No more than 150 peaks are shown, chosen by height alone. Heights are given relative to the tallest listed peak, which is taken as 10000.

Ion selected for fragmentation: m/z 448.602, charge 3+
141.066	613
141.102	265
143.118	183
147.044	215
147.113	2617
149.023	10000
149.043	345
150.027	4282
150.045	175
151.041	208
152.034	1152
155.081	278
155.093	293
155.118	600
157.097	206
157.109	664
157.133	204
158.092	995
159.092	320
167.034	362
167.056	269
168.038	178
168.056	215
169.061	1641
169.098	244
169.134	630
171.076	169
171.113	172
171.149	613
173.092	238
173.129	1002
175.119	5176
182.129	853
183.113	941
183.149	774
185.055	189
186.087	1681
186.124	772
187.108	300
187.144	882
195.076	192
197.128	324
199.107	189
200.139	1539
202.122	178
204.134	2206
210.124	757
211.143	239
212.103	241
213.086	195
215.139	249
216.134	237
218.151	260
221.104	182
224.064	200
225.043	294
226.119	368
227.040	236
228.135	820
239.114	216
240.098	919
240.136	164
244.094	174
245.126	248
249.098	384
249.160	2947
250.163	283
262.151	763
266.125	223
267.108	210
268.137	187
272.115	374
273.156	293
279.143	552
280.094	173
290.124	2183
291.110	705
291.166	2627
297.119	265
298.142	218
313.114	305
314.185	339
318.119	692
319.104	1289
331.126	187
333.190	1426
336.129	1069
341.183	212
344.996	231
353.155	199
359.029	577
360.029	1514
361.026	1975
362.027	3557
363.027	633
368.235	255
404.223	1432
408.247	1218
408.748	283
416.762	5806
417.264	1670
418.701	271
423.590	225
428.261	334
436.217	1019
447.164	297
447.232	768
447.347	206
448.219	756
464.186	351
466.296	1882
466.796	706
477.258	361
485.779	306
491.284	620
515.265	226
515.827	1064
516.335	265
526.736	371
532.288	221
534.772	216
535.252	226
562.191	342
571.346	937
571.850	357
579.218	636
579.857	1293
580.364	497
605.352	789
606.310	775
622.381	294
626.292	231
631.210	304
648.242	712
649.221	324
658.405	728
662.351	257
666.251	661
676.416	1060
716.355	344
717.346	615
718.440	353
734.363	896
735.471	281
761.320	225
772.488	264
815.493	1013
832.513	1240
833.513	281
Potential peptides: {"GQQVVPLKYRR": "99%"}
Mods: none
Calculated mass: 1342.7834 Da
Matched intensity: 28%
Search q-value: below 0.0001
Protein's organism: Equus caballus
Order taken from the database: G1-Q2, K8-R10
Interpreted peaks: y6(2+) (416.762), y1 (175.119), y7(2+) (466.296), b2 (186.087), y6(2+) iso1 (417.264), b2-17 (169.061), y9(2+) (579.857), y6 (832.513), y6-17(2+) (408.247), y8(2+) (515.827), y6-17 (815.493), a2 (158.092), y9-17(2+) (571.346), y4-17 (605.352), int. PLKYR (658.405), y7(2+) iso1 (466.796), y1-18 (157.109), y9(2+) iso1 (580.364), y3-17 (477.258), y9-17(2+) iso1 (571.850), y5-17 (718.440), y4 (622.381), y6-17(2+) iso1 (408.748), y6 iso1 (833.513), y5 (735.471), b3-17 (297.119), y5(2+) (368.235)

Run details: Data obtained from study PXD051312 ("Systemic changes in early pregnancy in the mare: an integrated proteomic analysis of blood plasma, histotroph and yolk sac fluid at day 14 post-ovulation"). The sample was taken from Equus caballus. The study examines systemic proteome changes in early equine pregnancy by comparing blood plasma from pregnant and non-pregnant Thoroughbred mares at day 14 after ovulation. Plasma results were aligned with proteomes of uterine fluid (histotroph) and conceptus yolk sac fluid from 14-day pregnant mares. Plasma lysed in Na2CO3 with inhibitors, sonicated, urea/thiourea denatured, reduced (DTT), alkylated (iodoacetamide), Lys-C/trypsin digested, lipids precipitated with formic acid, desalted; processed in batches of 12; LC-MS/MS on Orbitrap (Exactive Plus / Exploris 480). Digest: trypsin. Fragmentation was done with HCD.